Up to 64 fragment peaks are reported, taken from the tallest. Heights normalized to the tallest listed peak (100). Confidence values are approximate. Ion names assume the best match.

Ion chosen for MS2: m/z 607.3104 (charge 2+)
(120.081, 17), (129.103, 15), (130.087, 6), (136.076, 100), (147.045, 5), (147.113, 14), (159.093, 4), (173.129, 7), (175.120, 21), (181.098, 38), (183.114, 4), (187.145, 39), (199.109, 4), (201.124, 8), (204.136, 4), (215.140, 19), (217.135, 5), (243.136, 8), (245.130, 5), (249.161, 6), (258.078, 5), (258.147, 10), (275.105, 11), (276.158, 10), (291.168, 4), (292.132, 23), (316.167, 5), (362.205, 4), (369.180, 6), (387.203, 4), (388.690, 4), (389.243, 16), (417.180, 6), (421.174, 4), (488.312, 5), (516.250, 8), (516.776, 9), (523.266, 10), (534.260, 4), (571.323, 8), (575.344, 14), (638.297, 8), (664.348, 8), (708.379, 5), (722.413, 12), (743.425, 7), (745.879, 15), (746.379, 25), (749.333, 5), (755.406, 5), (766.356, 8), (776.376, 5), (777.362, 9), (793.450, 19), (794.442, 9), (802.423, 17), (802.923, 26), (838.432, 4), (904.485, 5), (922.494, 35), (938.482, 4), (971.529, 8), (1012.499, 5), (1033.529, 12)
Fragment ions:
136.076,immonium Y
922.494,y8
292.132,b2
215.140,int(IE-CO)
793.450,y7
120.081,immonium F
389.243,y3
129.103,y1-H2O
147.113,y1
575.344,y5
722.413,y6
1033.529,y9-NH3
275.105,b2-NH3
258.147,y2-H2O
276.158,y2
516.776,y9-H2O^2
243.136,int(IE)
130.087,y1-NH3
904.485,y8-H2O
488.312,y4
421.174,b3
Best hit: YQEAFSVIEK [99%]
PTMs: none
Formula: C56H84N12O18
Calculated monoisotopic mass: 1212.6027 Da
Error: +3.0 ppm
Matched intensity: 48%
Source protein: Delta(3,5)-Delta(2,4)-dienoyl-CoA isomerase, mitochondrial (ECH1, A0A6J2FD37)
Protein positions: 149-158
Taxon: Zalophus californianus
Measured neutral mass: 1212.606 Da
Order not shown by the fragments: Y1-Q2

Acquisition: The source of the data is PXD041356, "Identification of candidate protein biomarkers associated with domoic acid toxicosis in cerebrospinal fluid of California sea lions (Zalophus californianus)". The sample comes from Zalophus californianus. Sample conditions: material: cerebrospinal fluid; setting: stranded animals in rehabilitation, collected post-mortem. The digest was prepared with trypsin. Mass spectrometer: Orbitrap Fusion Lumos.